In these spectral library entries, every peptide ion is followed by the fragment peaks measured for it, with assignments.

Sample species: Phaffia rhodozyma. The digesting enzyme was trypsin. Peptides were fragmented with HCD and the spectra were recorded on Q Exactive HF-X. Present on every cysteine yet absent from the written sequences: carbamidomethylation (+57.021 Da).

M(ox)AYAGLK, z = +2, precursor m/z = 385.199
[
m_z = 110.0715 | I = 52,
m_z = 120.0809 | I = 26,
m_z = 127.0867 | I = 18,
m_z = 129.1023 | I = 77 | ann = y1-H2O,
m_z = 130.0863 | I = 51 | ann = y1-NH3,
m_z = 136.0755 | I = 34 | ann = immonium Y,
m_z = 142.1226 | I = 17,
m_z = 147.1127 | I = 67 | ann = y1,
m_z = 157.1335 | I = 38,
m_z = 166.0610 | I = 18,
m_z = 175.1189 | I = 23,
m_z = 187.1440 | I = 38,
m_z = 191.0846 | I = 31 | ann = a2,
m_z = 215.1388 | I = 20,
m_z = 223.1553 | I = 15,
m_z = 225.0428 | I = 46,
m_z = 239.0947 | I = 34,
m_z = 244.1656 | I = 35,
m_z = 245.0920 | I = 29,
m_z = 251.1501 | I = 40,
m_z = 252.1091 | I = 32,
m_z = 278.6531 | I = 19,
m_z = 292.6504 | I = 45,
m_z = 317.2180 | I = 27 | ann = y3,
m_z = 319.6715 | I = 21,
m_z = 328.6770 | I = 34,
m_z = 349.1926 | I = 17,
m_z = 353.1082 | I = 33,
m_z = 353.1997 | I = 100 | ann = p-CH4SO^2+,
m_z = 388.2549 | I = 42 | ann = y4,
m_z = 402.9615 | I = 14,
m_z = 447.2349 | I = 14,
m_z = 469.7747 | I = 16,
m_z = 519.2882 | I = 70,
m_z = 522.2958 | I = 20,
m_z = 551.3188 | I = 34 | ann = y5,
m_z = 556.2993 | I = 27,
m_z = 584.2931 | I = 30,
m_z = 622.3580 | I = 19 | ann = y6,
m_z = 632.3400 | I = 54
]
Match probability: 99%

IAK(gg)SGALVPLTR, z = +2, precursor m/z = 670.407
[
m_z = 143.0814 | I = 18,
m_z = 148.0603 | I = 16,
m_z = 173.0922 | I = 17,
m_z = 187.1441 | I = 59,
m_z = 200.1030 | I = 45,
m_z = 215.1390 | I = 26,
m_z = 241.0819 | I = 24,
m_z = 258.1084 | I = 75,
m_z = 259.0924 | I = 75,
m_z = 261.1558 | I = 11,
m_z = 271.1401 | I = 15,
m_z = 272.1601 | I = 13,
m_z = 276.1189 | I = 39,
m_z = 330.1288 | I = 20,
m_z = 395.2035 | I = 18,
m_z = 427.2662 | I = 30 | ann = b3,
m_z = 433.2297 | I = 36,
m_z = 460.2517 | I = 12,
m_z = 461.7349 | I = 42,
m_z = 466.2408 | I = 37,
m_z = 486.3032 | I = 53 | ann = y4,
m_z = 497.2536 | I = 28,
m_z = 565.3093 | I = 46,
m_z = 578.3433 | I = 12 | ann = y10^2+,
m_z = 585.3717 | I = 13 | ann = y5,
m_z = 694.3517 | I = 62,
m_z = 698.4572 | I = 11 | ann = y6,
m_z = 737.4028 | I = 12,
m_z = 768.4003 | I = 14,
m_z = 793.4200 | I = 53,
m_z = 826.5144 | I = 33 | ann = y8,
m_z = 865.4536 | I = 36,
m_z = 913.5464 | I = 64 | ann = y9,
m_z = 922.4655 | I = 100,
m_z = 936.4980 | I = 9,
m_z = 993.4996 | I = 64,
m_z = 1023.5283 | I = 11,
m_z = 1064.5372 | I = 29,
m_z = 1069.5406 | I = 13,
m_z = 1124.5764 | I = 19
]
Match probability: 99%

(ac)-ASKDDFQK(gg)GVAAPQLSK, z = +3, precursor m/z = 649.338
[
m_z = 114.0551 | I = 11 | ann = b1,
m_z = 120.0808 | I = 11 | ann = immonium F,
m_z = 129.1022 | I = 43 | ann = y1-H2O,
m_z = 141.1021 | I = 11,
m_z = 147.1126 | I = 9 | ann = y1,
m_z = 198.1237 | I = 8 | ann = int. PQ-CO,
m_z = 216.1339 | I = 17 | ann = y2-H2O,
m_z = 226.1184 | I = 25 | ann = int. PQ,
m_z = 234.1446 | I = 22 | ann = y2,
m_z = 243.1449 | I = 10,
m_z = 300.1664 | I = 11 | ann = int. K(gg)G,
m_z = 311.1716 | I = 7 | ann = b3-H2O,
m_z = 339.2022 | I = 19 | ann = int. PQL,
m_z = 347.2286 | I = 19 | ann = y3,
m_z = 354.1769 | I = 6,
m_z = 399.2347 | I = 18 | ann = int. K(gg)GV,
m_z = 426.2333 | I = 7 | ann = int. PQLS,
m_z = 444.2090 | I = 14 | ann = b4,
m_z = 538.7538 | I = 10 | ann = b8^2+,
m_z = 541.3074 | I = 6,
m_z = 554.3301 | I = 7 | ann = y5-H2O,
m_z = 556.8234 | I = 11 | ann = y10^2+,
m_z = 559.2347 | I = 28 | ann = b5,
m_z = 572.3397 | I = 100 | ann = y5,
m_z = 593.2556 | I = 9,
m_z = 602.8006 | I = 12,
m_z = 611.3226 | I = 10,
m_z = 643.3765 | I = 37 | ann = y6,
m_z = 704.2877 | I = 7,
m_z = 706.3031 | I = 11 | ann = b6,
m_z = 714.4134 | I = 91 | ann = y7,
m_z = 721.3149 | I = 12,
m_z = 723.3292 | I = 12,
m_z = 813.4821 | I = 23 | ann = y8,
m_z = 816.3541 | I = 7 | ann = b7-H2O,
m_z = 817.3414 | I = 6 | ann = b7-NH3,
m_z = 834.3618 | I = 23 | ann = b7,
m_z = 851.3886 | I = 37,
m_z = 870.5031 | I = 81 | ann = y9,
m_z = 1112.6409 | I = 8 | ann = y10
]
Match probability: 99%